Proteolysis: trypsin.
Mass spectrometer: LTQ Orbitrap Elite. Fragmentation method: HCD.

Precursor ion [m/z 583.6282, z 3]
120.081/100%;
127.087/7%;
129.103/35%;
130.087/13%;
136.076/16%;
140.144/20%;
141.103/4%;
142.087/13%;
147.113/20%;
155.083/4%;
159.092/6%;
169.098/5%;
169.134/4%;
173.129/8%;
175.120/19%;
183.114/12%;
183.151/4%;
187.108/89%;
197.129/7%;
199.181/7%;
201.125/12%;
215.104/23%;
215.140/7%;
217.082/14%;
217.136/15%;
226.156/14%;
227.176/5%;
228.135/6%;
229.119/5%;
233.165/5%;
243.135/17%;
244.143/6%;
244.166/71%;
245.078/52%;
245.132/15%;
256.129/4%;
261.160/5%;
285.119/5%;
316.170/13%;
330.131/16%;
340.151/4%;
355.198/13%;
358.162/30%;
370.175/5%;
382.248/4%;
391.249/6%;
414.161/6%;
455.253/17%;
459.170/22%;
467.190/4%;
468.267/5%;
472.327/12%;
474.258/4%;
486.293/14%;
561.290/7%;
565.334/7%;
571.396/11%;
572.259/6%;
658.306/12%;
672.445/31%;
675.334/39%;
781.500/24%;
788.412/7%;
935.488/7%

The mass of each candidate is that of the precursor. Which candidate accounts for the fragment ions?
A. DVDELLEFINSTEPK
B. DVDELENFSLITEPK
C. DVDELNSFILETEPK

DVDELLEFINSTEPK, choice A. Number of matched b and y ions: 12 for A, 8 for B and 8 for C.

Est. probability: 99%
Assigned peaks: 120.081 is imm(F); 129.103 is y(1)-H2O+; 130.087 is y(1)-NH3+; 147.113 is y(1)+; 187.108 is y(3)++; 199.181 is internal LL-CO; 215.104 is b(2)+; 215.140 is internal EL-CO; 217.082 is internal DE-CO; 226.156 is y(2)-H2O+; 227.176 is internal LL; 228.135 is internal IN; 229.119 is y(4)-NH3++; 233.165 is internal FI-CO; 243.135 is internal EL; 244.166 is y(2)+; 245.078 is internal DE; 261.160 is internal FI; 330.131 is b(3)+; 340.151 is internal DEL-H2O; 355.198 is y(3)-H2O+; 358.162 is internal DEL; 459.170 is b(4)+; 474.258 is y(4)+; 561.290 is y(5)+; 572.259 is b(5)+; 658.306 is y(6)-NH3+; 675.334 is y(6)+; 788.412 is y(7)+; 935.488 is y(8)+